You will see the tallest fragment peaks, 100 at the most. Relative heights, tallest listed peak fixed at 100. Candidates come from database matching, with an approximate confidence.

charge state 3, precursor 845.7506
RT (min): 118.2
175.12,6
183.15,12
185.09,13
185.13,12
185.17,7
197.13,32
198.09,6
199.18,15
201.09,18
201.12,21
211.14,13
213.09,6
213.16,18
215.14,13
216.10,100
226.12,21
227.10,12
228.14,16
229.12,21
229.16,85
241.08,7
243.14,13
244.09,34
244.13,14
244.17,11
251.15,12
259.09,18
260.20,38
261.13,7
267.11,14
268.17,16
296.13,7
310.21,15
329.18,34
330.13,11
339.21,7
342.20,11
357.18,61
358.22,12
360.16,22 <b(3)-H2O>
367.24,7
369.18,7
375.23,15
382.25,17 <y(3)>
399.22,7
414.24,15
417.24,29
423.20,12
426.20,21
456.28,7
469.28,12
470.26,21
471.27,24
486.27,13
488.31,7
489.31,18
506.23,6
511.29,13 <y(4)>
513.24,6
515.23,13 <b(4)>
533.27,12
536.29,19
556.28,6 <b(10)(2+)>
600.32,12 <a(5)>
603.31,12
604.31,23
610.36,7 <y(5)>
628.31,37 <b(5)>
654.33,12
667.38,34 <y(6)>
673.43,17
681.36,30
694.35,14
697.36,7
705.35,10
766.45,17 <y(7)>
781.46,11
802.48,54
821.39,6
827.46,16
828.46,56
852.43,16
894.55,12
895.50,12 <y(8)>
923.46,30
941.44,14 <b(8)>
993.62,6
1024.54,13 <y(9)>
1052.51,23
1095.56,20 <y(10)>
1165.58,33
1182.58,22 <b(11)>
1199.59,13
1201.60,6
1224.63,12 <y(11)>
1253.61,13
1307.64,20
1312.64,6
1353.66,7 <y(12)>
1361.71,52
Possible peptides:
1) TFEHIPSEIGAEEAEEVGVEHLL | 90%
Modified residues: none
Calculated mass: 2534.2177 Da
Mass error: +4.9 ppm
Matched intensity: 15%
Bond coverage: 14 of 22
Taxon: Nematostella vectensis
Peptide ends: one end was not made by the enzyme
Stretches of unproven order: T1-H4, P6-E8, I9-G10, H21-L23

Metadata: This one is from Nematostella vectensis. Sample details: material: whole polyps (3 females pooled); strain: North Carolina population; treatment: control (20 °C, normal conditions). Digested with trypsin. Acquisition: HCD on Q Exactive.